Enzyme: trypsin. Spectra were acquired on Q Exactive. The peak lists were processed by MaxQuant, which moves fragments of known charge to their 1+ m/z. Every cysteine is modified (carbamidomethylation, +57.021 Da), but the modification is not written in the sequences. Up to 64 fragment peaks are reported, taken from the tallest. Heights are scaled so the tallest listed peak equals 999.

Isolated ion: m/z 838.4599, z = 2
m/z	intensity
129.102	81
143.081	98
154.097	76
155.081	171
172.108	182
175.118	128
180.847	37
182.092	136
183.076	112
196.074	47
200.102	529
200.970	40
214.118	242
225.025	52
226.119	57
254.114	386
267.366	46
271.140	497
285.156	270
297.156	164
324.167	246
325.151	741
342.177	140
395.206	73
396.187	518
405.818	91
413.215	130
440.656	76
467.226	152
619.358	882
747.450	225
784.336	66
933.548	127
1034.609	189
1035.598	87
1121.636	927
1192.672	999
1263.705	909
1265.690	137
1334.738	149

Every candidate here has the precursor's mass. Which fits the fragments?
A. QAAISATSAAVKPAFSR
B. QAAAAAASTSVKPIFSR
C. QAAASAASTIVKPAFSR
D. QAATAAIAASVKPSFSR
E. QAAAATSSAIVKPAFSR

Option: B; peptide: QAAAAAASTSVKPIFSR. Matched b and y ion counts: 3 for A, 13 for B, 5 for C, 3 for D and 7 for E.

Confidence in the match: firm, 99%
Labelled peaks:
y1 175.118
y5 619.358
y6 747.450
y8 933.548
y9 1034.609
y10 1121.636
y11 1192.672
y12 1263.705
y13 1334.738
b2 200.102
b3 271.140
b4 342.177
b5 413.215
b2-H2O 182.092
b2-NH3 183.076
b3-NH3 254.114
b4-H2O 324.167
b4-NH3 325.151
b5-H2O 395.206
b5-NH3 396.187
b6-NH3 467.226
a2 172.108
int. AA 143.081
int. AAA 214.118
int. AAAA 285.156